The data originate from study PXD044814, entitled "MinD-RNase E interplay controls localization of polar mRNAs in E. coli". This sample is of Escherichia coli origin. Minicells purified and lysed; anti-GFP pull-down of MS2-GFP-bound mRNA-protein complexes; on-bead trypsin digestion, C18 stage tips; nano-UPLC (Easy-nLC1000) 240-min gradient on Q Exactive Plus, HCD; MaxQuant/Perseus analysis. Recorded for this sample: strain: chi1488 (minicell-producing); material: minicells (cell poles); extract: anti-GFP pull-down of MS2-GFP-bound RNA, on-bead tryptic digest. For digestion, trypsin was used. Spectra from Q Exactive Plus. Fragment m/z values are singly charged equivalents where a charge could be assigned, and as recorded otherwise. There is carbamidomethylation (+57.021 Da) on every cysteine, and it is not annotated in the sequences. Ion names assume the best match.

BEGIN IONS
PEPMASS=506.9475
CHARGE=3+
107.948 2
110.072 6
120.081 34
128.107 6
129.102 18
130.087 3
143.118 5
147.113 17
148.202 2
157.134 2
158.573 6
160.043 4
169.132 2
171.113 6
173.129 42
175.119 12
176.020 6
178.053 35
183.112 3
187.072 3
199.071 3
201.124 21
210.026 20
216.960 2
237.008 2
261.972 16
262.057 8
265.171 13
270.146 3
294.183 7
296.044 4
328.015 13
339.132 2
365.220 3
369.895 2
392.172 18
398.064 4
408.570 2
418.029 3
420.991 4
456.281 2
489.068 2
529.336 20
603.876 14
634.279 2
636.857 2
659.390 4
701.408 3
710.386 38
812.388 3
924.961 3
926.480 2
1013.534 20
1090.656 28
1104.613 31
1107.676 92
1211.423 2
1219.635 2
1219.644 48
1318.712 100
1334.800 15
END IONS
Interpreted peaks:
120.08	immonium F
129.10	y1-H2O
130.09	y1-NH3
147.11	y1
173.13	a2
183.11	y3++
187.07	int. GE
201.12	b2
294.18	y2
365.22	y3
710.39	y13++
1104.61	y10
1219.64	y11
1318.71	y12
Peptide matches:
1. VTVDGEIVRNAAFK (99%)
Modified residues: none
Elemental formula: C67H111N19O21
Calculated monoisotopic mass: 1517.8202 Da
Mass error: +0.3 ppm
Matched intensity: 46%
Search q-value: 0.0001
Neutral mass: 1517.821 Da